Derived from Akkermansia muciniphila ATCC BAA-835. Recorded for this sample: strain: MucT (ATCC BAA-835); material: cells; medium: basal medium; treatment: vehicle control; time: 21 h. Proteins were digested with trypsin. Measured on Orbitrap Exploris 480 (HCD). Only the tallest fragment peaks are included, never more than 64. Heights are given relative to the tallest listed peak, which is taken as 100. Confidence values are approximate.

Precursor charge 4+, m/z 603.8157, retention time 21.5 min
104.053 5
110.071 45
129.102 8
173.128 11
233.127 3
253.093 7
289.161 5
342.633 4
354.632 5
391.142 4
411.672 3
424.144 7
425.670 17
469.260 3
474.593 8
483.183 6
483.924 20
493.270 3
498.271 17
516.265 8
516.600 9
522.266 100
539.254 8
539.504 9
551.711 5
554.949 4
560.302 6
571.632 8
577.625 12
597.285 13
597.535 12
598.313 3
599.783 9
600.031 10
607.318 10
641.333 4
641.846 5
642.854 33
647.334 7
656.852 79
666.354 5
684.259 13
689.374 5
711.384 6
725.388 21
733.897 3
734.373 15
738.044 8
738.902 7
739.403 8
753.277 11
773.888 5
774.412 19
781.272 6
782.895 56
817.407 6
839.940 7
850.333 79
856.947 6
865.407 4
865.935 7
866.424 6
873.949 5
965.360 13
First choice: SLKAEHLMDRPVVAMSSGEQVK (fairly confident)
Mods: none | Share of listed intensity explained: 21% | Backbone bonds with an ion: 9 of 21 | Protein: ABC transporter related (Amuc_1179, B2URB9) | Species: Akkermansia muciniphila | Measured neutral mass: 2411.234 Da | Order not shown by the fragments: S1-L2, K3-H6, M8-V12, G18-K22
Identified fragments: 104.05 [M immonium], 110.07 [H immonium], 129.10 [y1-18], 173.13 [a2], 560.30 [y5], 607.32 [y12-18(2+)], 647.33 [y6], 666.35 [b6], 689.37 [b12(2+)], 734.37 [y7], 738.04 [y20(3+)], 738.90 [b13(2+)], 739.40 [b13(2+)+i], 774.41 [b14(2+)], 817.41 [y15(2+)], 839.94 [b15(2+)], 865.41 [y8], 873.95 [y16(2+)]